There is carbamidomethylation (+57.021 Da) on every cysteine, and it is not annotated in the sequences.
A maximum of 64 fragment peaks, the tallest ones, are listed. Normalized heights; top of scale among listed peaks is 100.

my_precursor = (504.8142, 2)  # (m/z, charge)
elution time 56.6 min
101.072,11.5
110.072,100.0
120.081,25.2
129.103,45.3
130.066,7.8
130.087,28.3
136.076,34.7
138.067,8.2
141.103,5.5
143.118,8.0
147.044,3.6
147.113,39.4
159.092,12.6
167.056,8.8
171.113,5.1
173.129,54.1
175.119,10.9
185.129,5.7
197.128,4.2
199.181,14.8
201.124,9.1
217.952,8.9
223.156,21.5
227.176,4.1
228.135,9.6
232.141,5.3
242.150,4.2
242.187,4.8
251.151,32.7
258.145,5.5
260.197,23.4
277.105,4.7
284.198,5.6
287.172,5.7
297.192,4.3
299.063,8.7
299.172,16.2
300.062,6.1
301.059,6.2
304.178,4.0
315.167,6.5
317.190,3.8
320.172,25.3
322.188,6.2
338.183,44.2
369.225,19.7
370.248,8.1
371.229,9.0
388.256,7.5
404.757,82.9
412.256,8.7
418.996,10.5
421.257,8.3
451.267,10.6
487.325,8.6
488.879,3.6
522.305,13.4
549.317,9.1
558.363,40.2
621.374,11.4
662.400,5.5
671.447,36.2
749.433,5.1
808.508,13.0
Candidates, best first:
#1 SLHLAVQLK (confidence 0.99)
Elemental formula: C46H81N13O12; Theoretical neutral mass: 1007.6128 Da; Precursor error: +1.1 ppm; Matched intensity: 75%; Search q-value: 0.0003; Protein: 3'-5' exoribonuclease HELZ2 (HELZ2, Q9BYK8); Organism: Homo sapiens
Interpreted peaks: 101.072 is imm Q, 110.072 is imm H, 129.103 is y1-H2O, 130.087 is y1-NH3, 143.118 is internal AV-CO, 147.113 is y1, 171.113 is internal AV, 173.129 is a2, 185.129 is internal LA, 201.124 is b2, 223.156 is internal LH-CO, 228.135 is internal VQ, 242.150 is internal QL, 242.187 is y2-H2O, 251.151 is internal LH, 260.197 is y2, 284.198 is internal LAV, 299.172 is internal AVQ, 320.172 is b3-H2O, 322.188 is internal HLA, 338.183 is b3, 370.248 is y3-H2O, 371.229 is y3-NH3, 388.256 is y3, 404.757 is y7++, 412.256 is internal LAVQ, 421.257 is internal HLAV, 451.267 is b4, 487.325 is y4, 522.305 is b5, 558.363 is y5, 621.374 is b6, 671.447 is y6, 749.433 is b7, 808.508 is y7

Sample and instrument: The sample derives from Homo sapiens. Protease for the digest: trypsin. The instrument was Q Exactive, and the fragmentation method was HCD.